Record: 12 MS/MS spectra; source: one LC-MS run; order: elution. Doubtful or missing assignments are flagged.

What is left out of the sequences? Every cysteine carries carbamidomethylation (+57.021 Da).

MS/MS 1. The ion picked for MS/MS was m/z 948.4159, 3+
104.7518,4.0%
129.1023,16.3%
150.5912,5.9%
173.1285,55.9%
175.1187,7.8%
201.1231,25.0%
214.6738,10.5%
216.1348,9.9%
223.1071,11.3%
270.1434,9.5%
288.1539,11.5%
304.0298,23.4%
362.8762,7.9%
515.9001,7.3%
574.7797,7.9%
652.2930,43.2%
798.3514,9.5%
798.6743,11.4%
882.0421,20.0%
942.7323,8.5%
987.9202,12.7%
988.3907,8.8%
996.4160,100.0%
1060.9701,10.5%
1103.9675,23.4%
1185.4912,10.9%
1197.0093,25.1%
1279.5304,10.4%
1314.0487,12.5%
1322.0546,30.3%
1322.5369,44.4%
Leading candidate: TVSYGESKPACTSGDTPECNQENRR (confidence 90%)
Fragment ions:
a2+: 173.1285
y1+: 175.1187
b2+: 201.1231
internal SK: 216.1348
b3-H2O+: 270.1434
b3+: 288.1539
y10++: 652.2930
p-NH3+++: 942.7323
y17++: 996.4160
y19++: 1103.9675
y9-NH3+: 1185.4912
y21++: 1197.0093
y23++: 1322.0546

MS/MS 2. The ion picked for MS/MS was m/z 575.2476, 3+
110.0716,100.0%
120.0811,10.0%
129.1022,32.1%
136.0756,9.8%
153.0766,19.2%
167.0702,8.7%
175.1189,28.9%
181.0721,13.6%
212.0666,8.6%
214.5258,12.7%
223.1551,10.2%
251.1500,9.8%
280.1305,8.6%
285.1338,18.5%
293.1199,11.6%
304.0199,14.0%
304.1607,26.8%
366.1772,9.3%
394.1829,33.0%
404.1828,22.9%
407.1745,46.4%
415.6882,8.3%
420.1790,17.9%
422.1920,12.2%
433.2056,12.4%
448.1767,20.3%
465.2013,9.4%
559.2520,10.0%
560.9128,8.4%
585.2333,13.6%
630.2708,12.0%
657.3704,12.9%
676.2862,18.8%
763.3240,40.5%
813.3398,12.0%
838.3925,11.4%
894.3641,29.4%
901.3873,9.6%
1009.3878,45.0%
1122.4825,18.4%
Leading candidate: no confident match

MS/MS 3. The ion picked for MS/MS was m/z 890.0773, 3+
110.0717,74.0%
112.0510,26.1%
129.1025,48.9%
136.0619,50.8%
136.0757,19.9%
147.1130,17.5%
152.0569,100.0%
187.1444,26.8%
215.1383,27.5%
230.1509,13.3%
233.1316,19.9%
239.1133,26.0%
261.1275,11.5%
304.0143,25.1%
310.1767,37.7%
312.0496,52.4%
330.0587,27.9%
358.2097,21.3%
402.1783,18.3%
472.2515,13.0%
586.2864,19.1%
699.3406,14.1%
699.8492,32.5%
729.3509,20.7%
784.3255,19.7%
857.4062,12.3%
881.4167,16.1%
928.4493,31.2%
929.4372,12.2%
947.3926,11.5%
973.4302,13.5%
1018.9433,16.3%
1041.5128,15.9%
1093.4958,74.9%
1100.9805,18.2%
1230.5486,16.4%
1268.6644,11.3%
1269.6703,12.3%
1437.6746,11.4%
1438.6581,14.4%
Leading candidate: unidentified

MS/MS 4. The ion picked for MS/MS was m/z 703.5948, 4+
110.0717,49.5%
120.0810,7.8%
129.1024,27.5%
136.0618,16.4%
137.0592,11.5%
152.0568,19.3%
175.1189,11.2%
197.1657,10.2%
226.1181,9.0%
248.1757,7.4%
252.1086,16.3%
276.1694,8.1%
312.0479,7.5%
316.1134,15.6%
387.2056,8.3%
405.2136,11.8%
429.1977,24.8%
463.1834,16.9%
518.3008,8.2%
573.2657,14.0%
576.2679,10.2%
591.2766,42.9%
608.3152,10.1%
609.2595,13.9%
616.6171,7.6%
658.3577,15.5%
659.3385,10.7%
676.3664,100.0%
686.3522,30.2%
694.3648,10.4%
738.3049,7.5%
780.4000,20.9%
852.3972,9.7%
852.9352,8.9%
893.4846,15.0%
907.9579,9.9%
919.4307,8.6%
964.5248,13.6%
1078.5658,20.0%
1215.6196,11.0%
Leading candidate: HNELDENKQFNNIHNALSENFKR (confidence 90%)
Fragment ions:
immonium H: 110.0717
immonium F: 120.0810
y1+: 175.1189
b2+: 252.1086
y10++: 608.3152
b5+: 609.2595
b15+++: 616.6171
b6+: 738.3049
y6+: 780.4000
y7+: 893.4846
y15-NH3++: 907.9579
y8+: 964.5248
y9+: 1078.5658
y10+: 1215.6196

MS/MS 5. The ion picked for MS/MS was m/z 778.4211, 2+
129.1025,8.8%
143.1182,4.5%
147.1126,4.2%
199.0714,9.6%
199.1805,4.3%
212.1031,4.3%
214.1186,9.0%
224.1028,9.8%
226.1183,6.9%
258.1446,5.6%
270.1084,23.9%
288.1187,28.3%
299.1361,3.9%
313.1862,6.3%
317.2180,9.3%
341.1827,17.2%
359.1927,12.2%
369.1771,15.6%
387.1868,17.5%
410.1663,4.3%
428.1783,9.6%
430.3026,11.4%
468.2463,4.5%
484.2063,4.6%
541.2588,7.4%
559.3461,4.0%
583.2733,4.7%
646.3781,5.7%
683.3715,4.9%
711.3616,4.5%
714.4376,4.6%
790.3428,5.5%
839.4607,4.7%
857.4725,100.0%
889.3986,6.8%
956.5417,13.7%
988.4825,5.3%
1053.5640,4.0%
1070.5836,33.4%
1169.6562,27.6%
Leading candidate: ESAVVNVPNSEIGLK (confidence 99%)
Fragment ions:
y1-H2O+: 129.1025
y1+: 147.1126
b2-H2O+: 199.0714
internal PN: 212.1031
internal VN: 214.1186
internal SAV: 258.1446
b3-H2O+: 270.1084
b3+: 288.1187
internal PNS: 299.1361
internal VVN: 313.1862
y3+: 317.2180
a4+: 359.1927
b4-H2O+: 369.1771
b4+: 387.1868
internal PNSE: 428.1783
y4+: 430.3026
b5-H2O+: 468.2463
internal PNSEI: 541.2588
y5+: 559.3461
b6-NH3+: 583.2733
y6+: 646.3781
y8-H2O+: 839.4607
y8+: 857.4725
y9+: 956.5417
y10-NH3+: 1053.5640
y10+: 1070.5836
y11+: 1169.6562

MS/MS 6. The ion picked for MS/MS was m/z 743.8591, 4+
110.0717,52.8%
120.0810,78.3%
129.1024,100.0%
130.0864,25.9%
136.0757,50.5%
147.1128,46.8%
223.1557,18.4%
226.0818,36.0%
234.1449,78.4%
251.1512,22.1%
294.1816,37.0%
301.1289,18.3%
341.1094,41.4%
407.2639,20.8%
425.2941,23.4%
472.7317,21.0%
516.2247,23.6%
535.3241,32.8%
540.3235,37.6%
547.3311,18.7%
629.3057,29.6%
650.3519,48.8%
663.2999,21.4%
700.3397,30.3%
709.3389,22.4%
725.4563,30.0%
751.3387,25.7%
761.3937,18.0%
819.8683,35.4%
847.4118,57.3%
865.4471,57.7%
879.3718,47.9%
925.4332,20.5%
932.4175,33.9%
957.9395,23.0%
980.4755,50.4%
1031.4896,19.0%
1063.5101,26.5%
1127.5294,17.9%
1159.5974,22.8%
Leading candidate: no reliable match

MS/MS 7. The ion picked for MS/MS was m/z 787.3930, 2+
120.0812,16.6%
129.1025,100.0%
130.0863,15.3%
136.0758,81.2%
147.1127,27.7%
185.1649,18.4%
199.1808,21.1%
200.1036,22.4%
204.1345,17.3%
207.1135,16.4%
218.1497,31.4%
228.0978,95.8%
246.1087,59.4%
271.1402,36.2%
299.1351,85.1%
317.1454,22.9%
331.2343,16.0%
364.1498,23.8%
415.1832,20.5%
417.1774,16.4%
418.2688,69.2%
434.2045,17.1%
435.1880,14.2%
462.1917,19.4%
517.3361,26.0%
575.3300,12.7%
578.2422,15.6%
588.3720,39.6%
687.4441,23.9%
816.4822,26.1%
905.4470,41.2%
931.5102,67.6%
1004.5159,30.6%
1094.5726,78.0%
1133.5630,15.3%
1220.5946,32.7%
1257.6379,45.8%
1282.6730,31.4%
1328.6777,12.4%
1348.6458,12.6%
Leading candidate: SGTAYYDEVAVSIAK (confidence 99%)
Fragment ions:
y1-H2O+: 129.1025
y1-NH3+: 130.0863
immonium Y: 136.0758
y1+: 147.1127
y2+: 218.1497
b3-H2O+: 228.0978
b3+: 246.1087
b4-H2O+: 299.1351
b4+: 317.1454
y3+: 331.2343
internal DEVA: 415.1832
y4+: 418.2688
y5+: 517.3361
y6+: 588.3720
y7+: 687.4441
y8+: 816.4822
y9+: 931.5102
y10+: 1094.5726
y11+: 1257.6379
y12+: 1328.6777

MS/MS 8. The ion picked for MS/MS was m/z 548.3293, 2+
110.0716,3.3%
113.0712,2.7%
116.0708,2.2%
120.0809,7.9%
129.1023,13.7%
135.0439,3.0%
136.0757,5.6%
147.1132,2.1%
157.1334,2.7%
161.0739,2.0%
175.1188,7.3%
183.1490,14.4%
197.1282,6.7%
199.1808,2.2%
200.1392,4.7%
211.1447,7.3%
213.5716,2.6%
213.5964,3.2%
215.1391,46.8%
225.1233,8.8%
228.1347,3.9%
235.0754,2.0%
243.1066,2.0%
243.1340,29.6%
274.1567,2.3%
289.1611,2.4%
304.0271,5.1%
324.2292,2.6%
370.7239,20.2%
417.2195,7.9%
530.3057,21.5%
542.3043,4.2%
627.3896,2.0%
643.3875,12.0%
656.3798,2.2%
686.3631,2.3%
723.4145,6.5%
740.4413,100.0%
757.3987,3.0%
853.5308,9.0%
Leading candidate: EIIPLLQNR (confidence 99%)
Fragment ions:
y1+: 175.1188
internal IP-CO: 183.1490
internal IP: 211.1447
a2+: 215.1391
b2-H2O+: 225.1233
internal QN: 243.1066
b2+: 243.1340
y2+: 289.1611
internal IIP: 324.2292
y6++: 370.7239
y3+: 417.2195
y4+: 530.3057
y5+: 643.3875
y6-NH3+: 723.4145
y6+: 740.4413
y7+: 853.5308

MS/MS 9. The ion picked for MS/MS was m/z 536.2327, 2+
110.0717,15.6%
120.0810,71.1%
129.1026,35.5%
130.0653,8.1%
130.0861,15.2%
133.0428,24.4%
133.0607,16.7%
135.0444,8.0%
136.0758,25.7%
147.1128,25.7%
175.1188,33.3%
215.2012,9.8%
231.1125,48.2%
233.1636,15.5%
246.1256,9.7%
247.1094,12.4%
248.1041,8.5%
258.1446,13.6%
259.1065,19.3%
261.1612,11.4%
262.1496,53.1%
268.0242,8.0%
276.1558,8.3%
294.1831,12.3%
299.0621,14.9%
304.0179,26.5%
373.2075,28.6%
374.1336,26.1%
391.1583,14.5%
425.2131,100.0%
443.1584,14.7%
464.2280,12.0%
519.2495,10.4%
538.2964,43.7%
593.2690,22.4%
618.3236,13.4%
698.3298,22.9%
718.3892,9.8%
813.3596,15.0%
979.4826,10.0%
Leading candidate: [Gln->pyro-Glu]-QFDCIYSR (confidence 99%)
Fragment ions:
immonium F: 120.0810
immonium C(cam): 133.0428
immonium Y: 136.0758
y1+: 175.1188
a2+: 231.1125
b2+: 259.1065
y2+: 262.1496
b3+: 374.1336
y3+: 425.2131
y4+: 538.2964
y5+: 698.3298
y6+: 813.3596

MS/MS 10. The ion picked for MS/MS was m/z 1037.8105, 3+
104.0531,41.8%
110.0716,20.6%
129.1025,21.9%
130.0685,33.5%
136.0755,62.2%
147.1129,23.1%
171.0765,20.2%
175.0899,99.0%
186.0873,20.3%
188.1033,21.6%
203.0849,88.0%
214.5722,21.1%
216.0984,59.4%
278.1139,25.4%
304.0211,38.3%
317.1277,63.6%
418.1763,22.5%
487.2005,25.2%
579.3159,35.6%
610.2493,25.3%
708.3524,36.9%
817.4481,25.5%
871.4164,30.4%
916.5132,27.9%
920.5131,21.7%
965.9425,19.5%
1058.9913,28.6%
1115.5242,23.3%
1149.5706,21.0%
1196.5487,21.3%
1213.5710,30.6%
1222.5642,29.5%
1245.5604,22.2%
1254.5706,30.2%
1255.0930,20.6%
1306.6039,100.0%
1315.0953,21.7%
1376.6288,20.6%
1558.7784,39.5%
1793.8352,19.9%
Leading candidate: unassigned

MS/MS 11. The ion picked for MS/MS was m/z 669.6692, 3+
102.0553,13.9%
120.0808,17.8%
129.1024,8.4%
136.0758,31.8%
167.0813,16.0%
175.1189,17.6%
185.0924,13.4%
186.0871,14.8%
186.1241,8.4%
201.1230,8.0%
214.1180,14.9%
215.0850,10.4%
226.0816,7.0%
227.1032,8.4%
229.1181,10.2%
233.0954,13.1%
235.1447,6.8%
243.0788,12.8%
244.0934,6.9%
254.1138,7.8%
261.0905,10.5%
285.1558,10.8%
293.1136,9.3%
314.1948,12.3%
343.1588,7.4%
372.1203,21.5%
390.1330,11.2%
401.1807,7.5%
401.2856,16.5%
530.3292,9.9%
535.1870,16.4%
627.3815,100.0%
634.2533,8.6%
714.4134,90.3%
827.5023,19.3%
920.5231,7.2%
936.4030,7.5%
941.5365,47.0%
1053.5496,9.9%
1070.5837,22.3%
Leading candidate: not identified

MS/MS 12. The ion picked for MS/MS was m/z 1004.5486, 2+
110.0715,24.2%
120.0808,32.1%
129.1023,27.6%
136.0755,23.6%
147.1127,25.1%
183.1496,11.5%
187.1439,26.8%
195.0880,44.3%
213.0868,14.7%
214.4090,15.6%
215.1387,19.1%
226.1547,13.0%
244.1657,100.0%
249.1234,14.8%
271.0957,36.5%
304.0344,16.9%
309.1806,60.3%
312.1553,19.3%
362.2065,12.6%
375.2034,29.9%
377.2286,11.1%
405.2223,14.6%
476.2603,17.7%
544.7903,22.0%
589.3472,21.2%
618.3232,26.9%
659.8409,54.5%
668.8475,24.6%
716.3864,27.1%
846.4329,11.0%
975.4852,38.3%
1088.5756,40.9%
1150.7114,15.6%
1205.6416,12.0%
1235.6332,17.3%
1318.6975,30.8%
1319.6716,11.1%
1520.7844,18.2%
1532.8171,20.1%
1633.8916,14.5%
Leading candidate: HGPIALADAELFTLALMPK (confidence 99%)
Fragment ions:
immonium H: 110.0715
immonium F: 120.0808
y1-H2O+: 129.1023
y1+: 147.1127
internal TL-CO: 187.1439
b2+: 195.0880
internal TL: 215.1387
y2-H2O+: 226.1547
y2+: 244.1657
internal FT: 249.1234
internal LFT: 362.2065
y3+: 375.2034
a4+: 377.2286
b4+: 405.2223
b5+: 476.2603
b11++: 544.7903
b6+: 589.3472
b12++: 618.3232
b13-H2O++: 659.8409
b13++: 668.8475
b14-H2O++: 716.3864
b9+: 846.4329
b10+: 975.4852
b11+: 1088.5756
b12+: 1235.6332
b13-H2O+: 1318.6975
b15+: 1520.7844
y14+: 1532.8171
b16+: 1633.8916

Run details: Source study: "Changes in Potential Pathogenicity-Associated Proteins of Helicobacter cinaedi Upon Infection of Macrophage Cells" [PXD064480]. Source species: Helicobacter cinaedi CCUG 18818 = ATCC BAA-847. Bacterial cells lysed in SDS/urea, reduced with DTT, alkylated with iodoacetamide, trypsin digested, StageTip desalted; nanoLC on 50 cm C18 column, Q Exactive HF-X DDA top-15 HCD; Mascot and X! Tandem search. Recorded for this sample: strain: ATCC BAA-847. Digestion of the proteins employed trypsin.